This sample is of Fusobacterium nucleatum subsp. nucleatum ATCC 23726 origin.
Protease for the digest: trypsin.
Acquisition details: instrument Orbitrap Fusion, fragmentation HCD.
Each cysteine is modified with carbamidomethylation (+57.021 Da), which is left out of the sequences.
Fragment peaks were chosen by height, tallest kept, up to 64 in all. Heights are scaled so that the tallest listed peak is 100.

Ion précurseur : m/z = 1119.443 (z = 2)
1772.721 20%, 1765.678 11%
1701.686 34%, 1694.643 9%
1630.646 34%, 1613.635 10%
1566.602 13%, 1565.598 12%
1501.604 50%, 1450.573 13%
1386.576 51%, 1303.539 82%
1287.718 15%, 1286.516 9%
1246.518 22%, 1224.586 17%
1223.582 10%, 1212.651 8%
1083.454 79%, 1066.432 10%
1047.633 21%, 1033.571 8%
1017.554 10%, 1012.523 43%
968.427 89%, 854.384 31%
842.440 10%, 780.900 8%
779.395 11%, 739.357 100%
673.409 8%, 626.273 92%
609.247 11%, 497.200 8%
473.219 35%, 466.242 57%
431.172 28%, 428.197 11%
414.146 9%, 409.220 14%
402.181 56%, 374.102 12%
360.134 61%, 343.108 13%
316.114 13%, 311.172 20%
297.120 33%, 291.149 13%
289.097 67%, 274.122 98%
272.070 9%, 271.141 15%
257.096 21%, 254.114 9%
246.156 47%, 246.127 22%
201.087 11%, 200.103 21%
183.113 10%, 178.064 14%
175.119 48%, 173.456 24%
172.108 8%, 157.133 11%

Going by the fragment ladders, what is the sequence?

From precursor m/z 1119.443 and charge 2+, the neutral mass comes to 2236.871 Da.

Here is the y series, read from the C-terminus and starting from water plus a proton (19.018):
y1 175.119: +156.101 = R
y2 246.156: +71.037 = A
y3 409.220: +163.064 = Y
y4 466.242: +57.022 = G
y5 626.273: +160.031 = C(+57.02)
y6 739.357: +113.084 = L/I
y7 854.384: +115.027 = D
y8 968.427: +114.043 = N
y9 1083.454: +115.027 = D
y10 1246.518: +163.064 = Y
y11 1303.539: +57.021 = G
y12 1450.573: +147.034 = M(+15.99)
y13 1565.598: +115.025 = D
y14 1694.643: +129.045 = E
y15 1765.678: +71.035 = A
Interval from the last y ion to the full peptide (MH+): 472.20 = a gap of unknown composition

b series from the N-terminal end, starting value H+ (1.007):
b2 274.122: +273.115 = possibly C(+57.02) + L/I, or S + W (order not shown)
b3 402.181: +128.059 = Q
b4 473.219: +71.038 = A

From these steps alone: [273.115]QAAEDM[Oxidation]GYDNDLCGYAR. Any L could be I.

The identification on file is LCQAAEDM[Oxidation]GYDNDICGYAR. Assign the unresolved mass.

LC[Carbamidomethyl] accounts for the 273.115 gap (calc. 273.115).
Whole peptide: calculated 2236.882 Da, measured 2236.871.

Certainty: highly likely, 90%
Annotation: {"int QA-28": 172.108, "y1": 175.119, "int QA": 200.103, "int AE": 201.087, "a2": 246.127, "y2": 246.156, "int QAA": 271.141, "b2": 274.122, "int CQ": 289.097, "int AED": 316.114, "int CQA": 360.134, "b3": 402.181, "y3": 409.220, "int CQAA": 431.172, "y4": 466.242, "b4": 473.219, "y5-17": 609.247, "y5": 626.273, "y6": 739.357, "y7": 854.384, "y8": 968.427, "y9-17": 1066.432, "y9": 1083.454, "y10": 1246.518, "y11-17": 1286.516, "y11": 1303.539, "y12-64": 1386.576, "y12": 1450.573, "y13-64": 1501.604, "y13": 1565.598, "y13 M+1": 1566.602, "y14-64": 1630.646, "y14": 1694.643, "y15-64": 1701.686, "y15": 1765.678, "y16-64": 1772.721}